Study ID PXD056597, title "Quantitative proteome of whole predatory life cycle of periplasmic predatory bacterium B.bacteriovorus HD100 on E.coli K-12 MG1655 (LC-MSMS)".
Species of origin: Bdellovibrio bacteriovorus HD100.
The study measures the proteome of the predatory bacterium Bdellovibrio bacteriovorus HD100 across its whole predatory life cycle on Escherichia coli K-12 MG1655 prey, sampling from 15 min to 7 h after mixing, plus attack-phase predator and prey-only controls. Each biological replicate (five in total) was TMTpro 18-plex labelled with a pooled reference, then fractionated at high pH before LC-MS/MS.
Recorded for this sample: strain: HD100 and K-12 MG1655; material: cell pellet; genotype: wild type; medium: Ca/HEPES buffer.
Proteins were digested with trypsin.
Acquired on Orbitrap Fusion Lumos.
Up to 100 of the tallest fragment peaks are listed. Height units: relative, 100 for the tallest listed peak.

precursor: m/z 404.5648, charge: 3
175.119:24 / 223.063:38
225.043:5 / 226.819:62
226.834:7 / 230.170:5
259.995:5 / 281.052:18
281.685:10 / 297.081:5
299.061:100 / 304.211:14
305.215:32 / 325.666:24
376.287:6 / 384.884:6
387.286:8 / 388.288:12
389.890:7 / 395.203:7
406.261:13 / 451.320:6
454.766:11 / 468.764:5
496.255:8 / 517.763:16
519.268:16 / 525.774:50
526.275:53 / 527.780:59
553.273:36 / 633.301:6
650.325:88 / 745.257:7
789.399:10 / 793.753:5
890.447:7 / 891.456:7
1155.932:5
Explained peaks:
  175.119 y1 +R
  496.255 y4 +GYT
  553.273 y5 +G
  650.325 y6 +P
  325.666 y6^2+
  406.261 b1 +(tmtpro)-T
  281.685 b2^2+ +R
  468.764 b6^2+
  633.301 y6-NH3
  789.399 y7-NH3
  395.203 y7-NH3^2+
  305.215 intact tag
Proposed peptide: (tmtpro)-TRPGGYTR
Match confidence: near certain
Intensity explained: 33%
Backbone bonds with an ion: 6 of 7
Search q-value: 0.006
Measured neutral mass: 1210.673 Da
Order taken from the database: G5-Y6